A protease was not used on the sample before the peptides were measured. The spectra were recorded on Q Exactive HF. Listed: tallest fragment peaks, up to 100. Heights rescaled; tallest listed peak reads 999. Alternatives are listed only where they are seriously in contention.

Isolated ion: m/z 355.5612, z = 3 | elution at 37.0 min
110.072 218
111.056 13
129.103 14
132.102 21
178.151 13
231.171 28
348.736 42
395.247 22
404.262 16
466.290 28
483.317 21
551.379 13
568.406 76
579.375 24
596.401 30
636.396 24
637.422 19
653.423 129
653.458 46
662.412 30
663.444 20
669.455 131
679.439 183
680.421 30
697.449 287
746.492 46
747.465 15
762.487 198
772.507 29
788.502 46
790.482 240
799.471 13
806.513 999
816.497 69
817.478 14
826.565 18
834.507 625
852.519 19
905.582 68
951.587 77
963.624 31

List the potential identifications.
  RRLGITHVL, 99%

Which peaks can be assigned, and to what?
132.102 y1 +L | 231.171 y2 +V | 483.317 b4 | 596.401 b5 +I | 697.449 b6 +T | 834.507 b7 +H | 466.290 b4-17 | 579.375 b5-17 | 679.439 b6-18 | 680.421 b6-17 | 816.497 b7-18 | 817.478 b7-17 | 568.406 a5 | 669.455 a6 | 806.513 a7 | 110.072 H immonium